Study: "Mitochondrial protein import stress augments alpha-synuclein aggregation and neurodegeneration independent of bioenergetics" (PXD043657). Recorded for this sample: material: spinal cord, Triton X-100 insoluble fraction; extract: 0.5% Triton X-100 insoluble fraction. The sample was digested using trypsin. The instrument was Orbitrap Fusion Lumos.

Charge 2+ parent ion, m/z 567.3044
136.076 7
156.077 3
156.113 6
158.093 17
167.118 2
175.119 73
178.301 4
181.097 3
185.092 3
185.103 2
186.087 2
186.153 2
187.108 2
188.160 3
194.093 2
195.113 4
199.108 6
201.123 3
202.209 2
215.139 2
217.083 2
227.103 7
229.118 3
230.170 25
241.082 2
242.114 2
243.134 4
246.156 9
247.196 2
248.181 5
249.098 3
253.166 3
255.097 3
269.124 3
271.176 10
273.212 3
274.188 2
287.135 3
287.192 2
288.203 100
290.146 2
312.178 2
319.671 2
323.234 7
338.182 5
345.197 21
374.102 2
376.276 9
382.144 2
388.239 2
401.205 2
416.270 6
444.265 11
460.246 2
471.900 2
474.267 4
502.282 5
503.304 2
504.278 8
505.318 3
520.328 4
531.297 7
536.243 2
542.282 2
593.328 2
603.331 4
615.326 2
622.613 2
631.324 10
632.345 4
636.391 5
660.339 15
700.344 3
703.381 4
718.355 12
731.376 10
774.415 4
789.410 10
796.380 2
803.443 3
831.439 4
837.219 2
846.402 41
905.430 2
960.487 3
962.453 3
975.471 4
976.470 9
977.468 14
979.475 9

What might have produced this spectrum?
[+229.1629]-DVSEADLR
Est. probability: 99%

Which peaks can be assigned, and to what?
288.203 -> y_2, 175.119 -> y_1, 846.402 -> b_6, 230.170 -> cleaved tag, 345.197 -> b_1, 158.093 -> y_1-NH3, 660.339 -> b_4, 444.265 -> b_2, 731.376 -> b_5, 789.410 -> y_7, 271.176 -> y_2-NH3, 531.297 -> b_3, 416.270 -> a_2, 632.345 -> a_4, 474.267 -> y_4, 703.381 -> a_5, 229.118 -> internal-DL, 201.123 -> internal-DL-CO, 217.083 -> internal-SE, 503.304 -> a_3, 187.108 -> internal-VS

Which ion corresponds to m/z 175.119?
Assignment for m/z 175.119: y_1, i.e. the last residue (R), charge 1+.

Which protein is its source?
Rho GTPase-activating protein 5 (Arhgap5, P97393), residues 772 to 779.

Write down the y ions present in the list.
y1, y2, y4 and y7.